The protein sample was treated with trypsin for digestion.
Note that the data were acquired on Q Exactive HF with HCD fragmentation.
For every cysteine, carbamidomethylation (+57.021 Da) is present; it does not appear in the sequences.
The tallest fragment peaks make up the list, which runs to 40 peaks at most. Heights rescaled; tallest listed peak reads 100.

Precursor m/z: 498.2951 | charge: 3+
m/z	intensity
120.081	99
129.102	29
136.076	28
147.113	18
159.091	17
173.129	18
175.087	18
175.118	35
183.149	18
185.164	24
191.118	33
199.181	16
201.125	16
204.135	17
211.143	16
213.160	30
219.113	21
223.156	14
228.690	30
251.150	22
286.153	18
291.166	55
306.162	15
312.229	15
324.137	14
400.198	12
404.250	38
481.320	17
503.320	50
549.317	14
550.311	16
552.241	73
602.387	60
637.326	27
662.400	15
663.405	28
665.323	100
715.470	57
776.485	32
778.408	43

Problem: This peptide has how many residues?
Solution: Length: 14 residues.

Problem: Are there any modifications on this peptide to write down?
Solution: No, none to report.

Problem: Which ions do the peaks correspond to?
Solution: y1 = 147.113 | y2 = 204.135 | y3 = 291.166 | y4 = 404.250 | y5 = 503.320 | y6 = 602.387 | y7 = 715.470 | b2 = 251.150 | b4++ = 219.113 | b5 = 552.241 | b6 = 665.323 | b7 = 778.408 | y1-H2O = 129.102 | a2 = 223.156 | a6 = 637.326 | int(LS-CO) = 173.129 | int(LV-CO) = 185.164 | int(LS) = 201.125 | int(LV) = 213.160 | int(LVV) = 312.229

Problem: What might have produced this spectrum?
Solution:
1. HIDADLILVVLSGK (99%)

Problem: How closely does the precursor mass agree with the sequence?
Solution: Error -1.7 ppm vs. calculated m/z 498.2960.

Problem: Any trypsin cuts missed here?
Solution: Missed cleavages: none.

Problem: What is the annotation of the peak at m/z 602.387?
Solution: m/z 602.387 is assigned as y6, that is, the last 6 residues (VVLSGK), charge 1+.